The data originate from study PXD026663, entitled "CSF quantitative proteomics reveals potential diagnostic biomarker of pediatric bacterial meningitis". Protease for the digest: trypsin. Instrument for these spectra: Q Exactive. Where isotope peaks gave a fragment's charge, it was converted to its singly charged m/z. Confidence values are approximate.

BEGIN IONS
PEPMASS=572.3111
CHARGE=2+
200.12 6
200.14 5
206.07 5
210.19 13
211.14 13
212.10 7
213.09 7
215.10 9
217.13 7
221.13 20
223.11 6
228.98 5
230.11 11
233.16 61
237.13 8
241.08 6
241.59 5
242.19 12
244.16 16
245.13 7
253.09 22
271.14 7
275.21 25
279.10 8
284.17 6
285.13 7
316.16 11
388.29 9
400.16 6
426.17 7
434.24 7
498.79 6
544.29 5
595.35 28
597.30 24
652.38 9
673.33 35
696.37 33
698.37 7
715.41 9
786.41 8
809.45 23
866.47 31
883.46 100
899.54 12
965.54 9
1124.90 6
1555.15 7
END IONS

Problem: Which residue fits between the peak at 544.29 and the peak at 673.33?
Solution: The spacing of 129.04 matches glutamate (E), whose residue mass is 129.04.

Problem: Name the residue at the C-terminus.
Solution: The residue is lysine (K).

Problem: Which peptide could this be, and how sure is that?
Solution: FIPLEWNPK [0.99]

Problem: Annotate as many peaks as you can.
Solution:
233.16 a2
244.16 y2
544.29 y4
673.33 y5
786.41 b6
883.46 y7

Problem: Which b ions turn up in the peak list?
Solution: b6.

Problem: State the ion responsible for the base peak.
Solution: The identity of the m/z 883.46 peak is y7: the last 7 residues (PLEWNPK), charge 1+.

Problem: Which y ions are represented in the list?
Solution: y2, y4, y5 and y7.

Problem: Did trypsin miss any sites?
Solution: Missed sites: 0.